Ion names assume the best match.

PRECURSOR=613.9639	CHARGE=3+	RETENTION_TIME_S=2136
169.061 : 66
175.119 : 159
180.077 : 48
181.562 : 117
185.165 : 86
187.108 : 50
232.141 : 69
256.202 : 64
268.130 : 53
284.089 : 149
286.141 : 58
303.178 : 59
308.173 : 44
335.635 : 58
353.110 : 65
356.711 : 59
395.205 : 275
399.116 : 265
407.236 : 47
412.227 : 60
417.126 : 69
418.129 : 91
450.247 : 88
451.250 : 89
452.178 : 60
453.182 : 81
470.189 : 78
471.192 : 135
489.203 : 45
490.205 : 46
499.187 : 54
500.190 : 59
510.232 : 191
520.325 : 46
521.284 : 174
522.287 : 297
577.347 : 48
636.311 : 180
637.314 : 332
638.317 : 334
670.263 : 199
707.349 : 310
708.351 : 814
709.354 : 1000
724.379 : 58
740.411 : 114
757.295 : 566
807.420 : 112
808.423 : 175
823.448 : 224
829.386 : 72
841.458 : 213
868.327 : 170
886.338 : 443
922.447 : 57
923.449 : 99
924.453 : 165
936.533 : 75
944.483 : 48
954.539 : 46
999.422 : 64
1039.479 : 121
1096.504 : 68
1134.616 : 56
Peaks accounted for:
y_6: 757.295
y_7: 886.338
y_3: 395.205
b_7-H2O: 823.448
b_7: 841.458
y_5: 670.263
y_4: 510.232
y_7-H2O: 868.327
y_1: 175.119
b_6: 740.411
a_2: 185.165
b_8-H2O: 936.533
y_2: 232.141
y_8: 999.422
b_7-H2O++: 412.227
y_5++: 335.635
b_5: 577.347
b_8: 954.539
b_4: 520.325
Leading candidate: VLK[+42.0106]HGYTIESC[+57.0215]DYGR, 0.98
Mods: acetylation on K3 and carbamidomethylation on C11
Formula: C80H122N22O26S
Calculated monoisotopic mass: 1838.8621 Da
Error: +4.2 ppm
Bond coverage: 11 of 14
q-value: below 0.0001
Precursor neutral mass: 1838.870 Da
Order taken from the database: V1-H4

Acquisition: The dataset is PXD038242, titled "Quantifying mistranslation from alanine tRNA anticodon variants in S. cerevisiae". Sample source (organism): Saccharomyces cerevisiae. Protease for the digest: trypsin. Mass spectrometer Orbitrap Eclipse, fragmentation HCD.